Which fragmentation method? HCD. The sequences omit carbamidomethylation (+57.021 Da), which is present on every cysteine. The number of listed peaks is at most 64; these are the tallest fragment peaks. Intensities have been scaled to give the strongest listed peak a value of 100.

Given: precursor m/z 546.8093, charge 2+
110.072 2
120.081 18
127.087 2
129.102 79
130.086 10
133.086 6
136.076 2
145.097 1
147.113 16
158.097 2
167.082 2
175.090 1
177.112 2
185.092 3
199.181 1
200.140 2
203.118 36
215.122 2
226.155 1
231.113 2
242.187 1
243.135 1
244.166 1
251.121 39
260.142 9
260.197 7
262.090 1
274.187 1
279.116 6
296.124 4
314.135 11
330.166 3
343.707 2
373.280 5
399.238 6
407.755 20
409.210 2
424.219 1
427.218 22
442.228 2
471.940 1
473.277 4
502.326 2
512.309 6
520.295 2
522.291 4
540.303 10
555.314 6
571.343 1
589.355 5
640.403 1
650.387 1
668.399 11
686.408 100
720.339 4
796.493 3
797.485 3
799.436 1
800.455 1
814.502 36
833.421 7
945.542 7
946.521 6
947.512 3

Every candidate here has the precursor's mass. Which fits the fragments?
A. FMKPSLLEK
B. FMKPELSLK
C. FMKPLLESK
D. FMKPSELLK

FMKPSELLK, listed as D. Matches (b and y ions) = 11 for A, 12 for B, 10 for C and 14 for D.

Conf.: very strong, 99%
Annotation:
686.408,y6
129.102,y1-H2O
251.121,a2
814.502,y7
427.218,int PSEL
407.755,y7^2
120.081,immonium F
147.113,y1
314.135,int PSE
668.399,y6-H2O
540.303,int PSELL
130.086,y1-NH3
260.142,int MK
945.542,y8
833.421,b7
260.197,y2
399.238,y7-NH3^2
279.116,b2
373.280,y3
589.355,y5
296.124,int PSE-H2O
720.339,b6
473.277,y8^2
796.493,y7-H2O
185.092,int PS
330.166,int SEL
797.485,y7-NH3
502.326,y4
442.228,int KPSE
343.707,y6^2
167.082,int PS-H2O
226.155,int KP
242.187,y2-H2O
243.135,int EL
571.343,y5-H2O